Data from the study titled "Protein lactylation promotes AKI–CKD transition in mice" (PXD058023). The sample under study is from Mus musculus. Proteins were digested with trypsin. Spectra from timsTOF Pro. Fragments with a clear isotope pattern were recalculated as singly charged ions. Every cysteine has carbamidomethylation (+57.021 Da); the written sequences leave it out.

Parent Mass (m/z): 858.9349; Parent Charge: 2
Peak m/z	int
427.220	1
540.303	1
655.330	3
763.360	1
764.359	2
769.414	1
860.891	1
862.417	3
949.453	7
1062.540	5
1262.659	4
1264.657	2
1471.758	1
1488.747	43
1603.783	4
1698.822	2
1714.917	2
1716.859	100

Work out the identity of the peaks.
427.220 → internal PEK(+72.02)
540.303 → internal PEK(+72.02)L
655.330 → b5+
763.360 → y6+
862.417 → y7+
949.453 → y8+
1062.540 → y9+
1262.659 → y10+
1488.747 → y12+
1603.783 → y13+
1716.859 → parent+

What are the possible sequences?
IDPEK(+72.02)LSVNSHFMK (confidence 90%)

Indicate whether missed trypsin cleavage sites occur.
Missed cleavages: none.

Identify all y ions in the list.
y6, y7, y8, y9, y10, y12 and y13.

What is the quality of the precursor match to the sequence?
The calculated m/z is 858.9349, so the error is 0.0 ppm.

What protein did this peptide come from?
Acyl carrier protein, mitochondrial (Ndufab1, Q9CR21), residues 93 to 106.